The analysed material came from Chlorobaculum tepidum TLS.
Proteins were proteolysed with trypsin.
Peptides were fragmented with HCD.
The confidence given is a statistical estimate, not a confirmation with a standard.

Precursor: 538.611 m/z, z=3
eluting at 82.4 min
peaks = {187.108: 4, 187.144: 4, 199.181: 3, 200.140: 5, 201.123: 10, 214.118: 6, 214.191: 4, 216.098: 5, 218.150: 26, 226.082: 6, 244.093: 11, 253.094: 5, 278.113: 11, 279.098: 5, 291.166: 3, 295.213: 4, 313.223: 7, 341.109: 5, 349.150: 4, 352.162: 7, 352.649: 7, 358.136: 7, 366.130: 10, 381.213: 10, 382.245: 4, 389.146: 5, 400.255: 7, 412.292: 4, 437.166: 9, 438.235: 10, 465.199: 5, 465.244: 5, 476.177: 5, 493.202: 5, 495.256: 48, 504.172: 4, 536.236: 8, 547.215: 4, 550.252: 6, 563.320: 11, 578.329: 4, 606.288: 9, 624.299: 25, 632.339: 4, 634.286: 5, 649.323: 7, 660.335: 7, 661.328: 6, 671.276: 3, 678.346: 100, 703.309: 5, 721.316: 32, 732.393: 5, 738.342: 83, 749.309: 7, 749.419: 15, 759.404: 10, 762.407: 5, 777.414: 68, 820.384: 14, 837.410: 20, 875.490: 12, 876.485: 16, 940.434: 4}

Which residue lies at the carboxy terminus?
The residue is lysine (K).

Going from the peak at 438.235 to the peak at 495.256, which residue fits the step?
The spacing comes out at 57.021. That corresponds to glycine (G), residue mass 57.021.

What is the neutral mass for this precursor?
Neutral mass: 1612.811 Da; formula: (m/z − 1.00728) × 3.

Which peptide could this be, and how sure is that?
KLASYDVVNEGGYAK
Match probability: 99%

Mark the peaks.
b6 678.346, y7 738.342, b7 777.414, y5 495.256, y7-NH3 721.316, y2 218.150, y6 624.299, y8 837.410, b8 876.485, a7 749.419, y8-NH3 820.384, NE internal 244.093, b5 563.320, GGY internal 278.113, y2-NH3 201.123, y4 438.235, y3 381.213, SYD internal 366.130, b7-H2O 759.404, y6-H2O 606.288, ASYD internal 437.166, b4 400.255, b3 313.223, NEGG internal 358.136, b6-H2O 660.335, VN internal 214.118, NE-H2O internal 226.082, SYDV internal 465.199, NE-CO internal 216.098, YD internal 279.098, y2-H2O 200.140, a2 214.191, GGYA internal 349.150, b3-H2O 295.213, b4-H2O 382.245

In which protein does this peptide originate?
Chaperone protein DnaK (dnaK, Q8KEP3), residues 85 to 99.